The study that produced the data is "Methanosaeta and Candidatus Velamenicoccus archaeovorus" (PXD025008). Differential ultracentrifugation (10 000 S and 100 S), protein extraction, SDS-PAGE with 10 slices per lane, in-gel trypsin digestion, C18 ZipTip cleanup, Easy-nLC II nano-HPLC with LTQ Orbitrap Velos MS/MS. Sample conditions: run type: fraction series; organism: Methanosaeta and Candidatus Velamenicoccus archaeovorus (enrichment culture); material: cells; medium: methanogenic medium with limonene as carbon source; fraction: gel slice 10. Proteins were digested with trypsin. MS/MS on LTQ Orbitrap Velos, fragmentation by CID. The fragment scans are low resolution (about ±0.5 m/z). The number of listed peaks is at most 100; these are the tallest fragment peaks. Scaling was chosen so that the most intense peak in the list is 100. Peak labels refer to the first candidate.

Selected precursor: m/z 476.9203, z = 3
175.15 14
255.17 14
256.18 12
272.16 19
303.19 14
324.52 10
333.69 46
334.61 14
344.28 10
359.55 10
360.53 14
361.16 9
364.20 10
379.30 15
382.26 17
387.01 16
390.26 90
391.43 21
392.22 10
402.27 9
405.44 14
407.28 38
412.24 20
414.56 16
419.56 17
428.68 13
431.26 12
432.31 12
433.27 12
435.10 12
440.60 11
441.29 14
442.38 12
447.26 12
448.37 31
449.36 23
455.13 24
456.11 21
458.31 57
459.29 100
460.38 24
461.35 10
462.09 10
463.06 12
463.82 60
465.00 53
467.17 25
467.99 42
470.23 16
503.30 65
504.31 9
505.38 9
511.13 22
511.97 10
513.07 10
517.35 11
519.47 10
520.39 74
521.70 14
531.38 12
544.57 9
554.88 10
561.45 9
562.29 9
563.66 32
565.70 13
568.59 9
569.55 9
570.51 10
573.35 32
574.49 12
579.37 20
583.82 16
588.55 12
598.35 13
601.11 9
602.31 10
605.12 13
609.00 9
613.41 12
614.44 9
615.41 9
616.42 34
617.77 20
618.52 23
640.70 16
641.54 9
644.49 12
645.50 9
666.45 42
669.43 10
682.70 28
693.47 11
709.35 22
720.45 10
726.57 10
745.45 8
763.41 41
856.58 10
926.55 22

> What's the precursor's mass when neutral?
1427.739 Da, found by subtracting 1.00728 from the m/z and multiplying the difference by 3.

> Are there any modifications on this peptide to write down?
Negative.

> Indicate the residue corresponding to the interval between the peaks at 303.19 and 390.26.
The gap comes to 87.07. The residue that fits is serine (S), residue mass 87.03.

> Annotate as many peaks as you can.
175.15 y1; 303.19 y2; 390.26 y3; 666.45 y5; 333.69 y5(2+); 407.28 y6(2+); 616.42 b6; 763.41 b7; 382.26 b7(2+); 520.39 b9(2+); 563.66 b10(2+); 463.82 y7(2+) or b8(2+); 503.30 y4 or b5; 926.55 y7 or b8; 391.43 y3 M+1

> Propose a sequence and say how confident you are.
QLSSSLFYLSQR
Estimated probability: 99%